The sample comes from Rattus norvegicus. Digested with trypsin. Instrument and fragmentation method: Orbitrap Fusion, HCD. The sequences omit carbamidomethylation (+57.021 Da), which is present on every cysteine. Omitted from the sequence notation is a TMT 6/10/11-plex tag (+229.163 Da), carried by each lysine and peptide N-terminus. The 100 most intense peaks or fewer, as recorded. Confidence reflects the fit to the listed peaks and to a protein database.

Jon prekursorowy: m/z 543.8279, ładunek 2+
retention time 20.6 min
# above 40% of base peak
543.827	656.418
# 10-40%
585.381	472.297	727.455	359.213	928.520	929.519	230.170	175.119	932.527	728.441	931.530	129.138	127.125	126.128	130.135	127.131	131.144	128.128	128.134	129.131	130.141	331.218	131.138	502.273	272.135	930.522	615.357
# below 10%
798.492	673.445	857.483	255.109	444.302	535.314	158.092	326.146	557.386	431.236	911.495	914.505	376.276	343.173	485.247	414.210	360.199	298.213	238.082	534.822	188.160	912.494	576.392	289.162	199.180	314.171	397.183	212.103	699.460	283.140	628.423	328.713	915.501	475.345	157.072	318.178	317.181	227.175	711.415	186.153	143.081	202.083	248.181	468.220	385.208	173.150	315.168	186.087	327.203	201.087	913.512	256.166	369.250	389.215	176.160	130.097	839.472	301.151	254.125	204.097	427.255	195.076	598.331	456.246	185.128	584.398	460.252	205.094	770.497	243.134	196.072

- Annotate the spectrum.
  y1+ +R = 175.12; y2+ +N = 289.16; y3+ +A = 360.20; y4+ +A = 431.24; y5+ +A = 502.27; y6+ +I = 615.36; y7+ +L = 728.44; b1+ +E = 359.21; b2+ +L = 472.30; b3+ +I = 585.38; b4+ +A = 656.42; b5+ +A = 727.46; b6+ +A = 798.49; y1-NH3+ = 158.09; y2-NH3+ = 272.14; y3-NH3+ = 343.17; y4-NH3+ = 414.21; y5-NH3+ = 485.25; y6-NH3+ = 598.33; y7-NH3+ = 711.42; a1+ = 331.22; a2+ = 444.30; a3+ = 557.39; a4+ = 628.42; a5+ = 699.46; a6+ = 770.50; p-H2O++ = 534.82; p-NH3++ = 535.31; p++ = 543.83; internal-AA = 143.08; internal-IA = 185.13; internal-AN = 186.09; internal-LI-CO = 199.18; internal-LI = 227.18; internal-IAA = 256.17; internal-LIA = 298.21; internal-IAAA = 327.20; internal-LIAA = 369.25; cleaved tag = 230.17; reporter = 126.13; reporter = 127.13; reporter = 127.13; reporter = 128.13; reporter = 128.13; reporter = 129.13; reporter = 129.14; reporter = 130.14; reporter = 130.14; reporter = 131.14; reporter = 131.14

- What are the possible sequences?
  ELIAAANR [0.99]

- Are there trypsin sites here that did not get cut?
  Zero.